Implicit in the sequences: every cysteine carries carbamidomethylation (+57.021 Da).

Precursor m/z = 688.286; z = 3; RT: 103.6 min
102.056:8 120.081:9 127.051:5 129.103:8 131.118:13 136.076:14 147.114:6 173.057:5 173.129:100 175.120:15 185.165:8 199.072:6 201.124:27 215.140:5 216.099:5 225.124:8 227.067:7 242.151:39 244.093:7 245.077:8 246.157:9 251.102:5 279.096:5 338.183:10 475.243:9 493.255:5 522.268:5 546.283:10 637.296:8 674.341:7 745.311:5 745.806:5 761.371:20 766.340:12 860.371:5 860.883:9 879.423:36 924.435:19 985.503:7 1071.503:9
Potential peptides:
1) SLEDEN(+0.98)GDMFYSQAHYR (prob. 90%)
Modified residues: deamidation on N6; Monoisotopic mass: 2061.8374 Da; Matched intensity: 59%; Taxon: Homo sapiens; Precursor neutral mass: 2061.836 Da; Order taken from the database: S1-L2, E3-E5, N6-M9
Matched peaks:
y(1)	175.120
y(2)	338.183
y(3)	475.243
y(4)	546.283
y(5)	674.341
y(6)	761.371
y(7)	924.435
y(8)	1071.503
y(12)^2	745.311
b(2)	201.124
a(2)	173.129
int. N(+0.98)G	173.057
int. SQ	216.099
int. ED-18	227.067
int. ED	245.077
int. YS	251.102
immonium E	102.056
immonium F	120.081
immonium Y	136.076
y(12)^2 isotope	745.806

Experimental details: Biological source: Homo sapiens. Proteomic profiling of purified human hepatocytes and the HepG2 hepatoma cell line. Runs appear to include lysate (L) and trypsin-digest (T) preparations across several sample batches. Sample details: method: Q Exactive, LC-MS/MS. The technique used to fragment the peptides was HCD.